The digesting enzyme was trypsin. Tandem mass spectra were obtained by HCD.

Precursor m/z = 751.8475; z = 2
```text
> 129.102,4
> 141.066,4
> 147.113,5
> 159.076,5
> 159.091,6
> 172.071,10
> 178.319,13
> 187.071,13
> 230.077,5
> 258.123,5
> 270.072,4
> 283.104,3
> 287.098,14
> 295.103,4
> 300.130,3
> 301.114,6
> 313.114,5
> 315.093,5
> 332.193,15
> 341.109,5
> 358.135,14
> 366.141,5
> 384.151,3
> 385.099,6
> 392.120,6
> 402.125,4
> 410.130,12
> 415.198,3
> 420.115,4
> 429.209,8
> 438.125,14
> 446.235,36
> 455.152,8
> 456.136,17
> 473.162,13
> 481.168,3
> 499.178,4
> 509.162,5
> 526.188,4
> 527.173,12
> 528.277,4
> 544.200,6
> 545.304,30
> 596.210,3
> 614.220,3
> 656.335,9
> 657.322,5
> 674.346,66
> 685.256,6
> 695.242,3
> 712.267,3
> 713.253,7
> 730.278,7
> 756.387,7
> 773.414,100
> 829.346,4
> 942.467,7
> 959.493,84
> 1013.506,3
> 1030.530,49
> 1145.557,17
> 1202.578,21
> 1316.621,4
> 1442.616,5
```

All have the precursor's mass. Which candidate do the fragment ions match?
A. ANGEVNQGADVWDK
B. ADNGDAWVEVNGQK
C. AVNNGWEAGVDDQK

Answer: B
b and y ions with a match: 1 for A, 18 for B and 1 for C.

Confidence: very strong
Ions assigned:
| m/z | ion |
|---|---|
| 129.10 | y1-H2O+ |
| 147.11 | y1+ |
| 159.08 | a2+ |
| 159.09 | W immonium |
| 172.07 | internal NG |
| 187.07 | b2+ |
| 230.08 | internal DN |
| 258.12 | internal AW |
| 283.10 | b3-H2O+ |
| 287.10 | internal DNG |
| 300.13 | internal NGQ |
| 301.11 | b3+ |
| 332.19 | y3+ |
| 341.11 | b4-NH3+ |
| 358.14 | b4+ |
| 402.13 | internal DNGD |
| 415.20 | internal WVE |
| 429.21 | y4-NH3+ |
| 446.24 | y4+ |
| 455.15 | b5-H2O+ |
| 456.14 | b5-NH3+ |
| 473.16 | b5+ |
| 526.19 | b6-H2O+ |
| 527.17 | b6-NH3+ |
| 528.28 | y5-NH3+ |
| 544.20 | b6+ |
| 545.30 | y5+ |
| 656.34 | y6-H2O+ |
| 657.32 | y6-NH3+ |
| 674.35 | y6+ |
| 712.27 | b7-H2O+ |
| 713.25 | b7-NH3+ |
| 730.28 | b7+ |
| 756.39 | y7-NH3+ |
| 773.41 | y7+ |
| 829.35 | b8+ |
| 942.47 | y8-NH3+ |
| 959.49 | y8+ |
| 1013.51 | y9-NH3+ |
| 1030.53 | y9+ |
| 1145.56 | y10+ |
| 1202.58 | y11+ |
| 1316.62 | y12+ |